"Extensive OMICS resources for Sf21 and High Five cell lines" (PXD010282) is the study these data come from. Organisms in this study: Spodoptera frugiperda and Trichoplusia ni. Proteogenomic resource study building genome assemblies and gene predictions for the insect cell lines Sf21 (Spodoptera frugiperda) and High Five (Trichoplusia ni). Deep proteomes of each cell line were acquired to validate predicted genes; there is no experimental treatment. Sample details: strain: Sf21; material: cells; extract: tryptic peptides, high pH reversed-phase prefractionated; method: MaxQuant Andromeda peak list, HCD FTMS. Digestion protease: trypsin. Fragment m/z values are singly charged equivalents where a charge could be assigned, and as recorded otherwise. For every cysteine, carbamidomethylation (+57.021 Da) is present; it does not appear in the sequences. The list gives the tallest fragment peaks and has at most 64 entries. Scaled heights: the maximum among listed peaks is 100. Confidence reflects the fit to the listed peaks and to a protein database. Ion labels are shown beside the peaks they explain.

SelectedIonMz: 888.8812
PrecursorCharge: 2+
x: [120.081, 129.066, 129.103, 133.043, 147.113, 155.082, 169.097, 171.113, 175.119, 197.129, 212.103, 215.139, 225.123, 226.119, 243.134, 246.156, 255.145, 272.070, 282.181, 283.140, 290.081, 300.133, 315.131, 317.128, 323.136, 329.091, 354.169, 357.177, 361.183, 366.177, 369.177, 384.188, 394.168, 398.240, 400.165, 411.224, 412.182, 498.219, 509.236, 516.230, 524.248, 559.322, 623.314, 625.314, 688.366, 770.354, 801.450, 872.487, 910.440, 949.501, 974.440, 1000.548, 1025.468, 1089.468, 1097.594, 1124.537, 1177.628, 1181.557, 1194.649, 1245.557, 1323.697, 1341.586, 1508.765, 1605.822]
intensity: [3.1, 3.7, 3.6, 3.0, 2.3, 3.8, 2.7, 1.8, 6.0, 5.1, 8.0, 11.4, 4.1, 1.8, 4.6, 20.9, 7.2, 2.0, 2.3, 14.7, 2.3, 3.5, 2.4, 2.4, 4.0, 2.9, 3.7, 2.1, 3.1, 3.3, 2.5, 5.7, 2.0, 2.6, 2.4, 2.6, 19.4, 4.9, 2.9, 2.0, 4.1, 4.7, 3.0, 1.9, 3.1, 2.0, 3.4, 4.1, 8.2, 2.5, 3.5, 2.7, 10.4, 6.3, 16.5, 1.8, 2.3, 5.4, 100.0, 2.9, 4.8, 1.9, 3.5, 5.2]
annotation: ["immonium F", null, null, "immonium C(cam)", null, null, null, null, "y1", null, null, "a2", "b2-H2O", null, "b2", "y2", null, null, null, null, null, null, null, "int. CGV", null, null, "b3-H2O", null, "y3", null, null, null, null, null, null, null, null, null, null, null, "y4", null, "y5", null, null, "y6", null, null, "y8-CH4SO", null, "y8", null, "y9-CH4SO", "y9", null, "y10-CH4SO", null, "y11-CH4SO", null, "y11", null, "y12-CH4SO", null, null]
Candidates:
- EIECGVDGFM(ox)VYDAR, very high
PTMs: oxidation on M10; Elemental formula: C75H113N19O27S2; Precursor error: -0.9 ppm; Explained intensity: 28%; Cleavages seen: 10 of 14; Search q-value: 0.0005; Observed mass: 1775.748 Da; Order taken from the database: E1-I2, E3-C4, G5-V6, G8-F9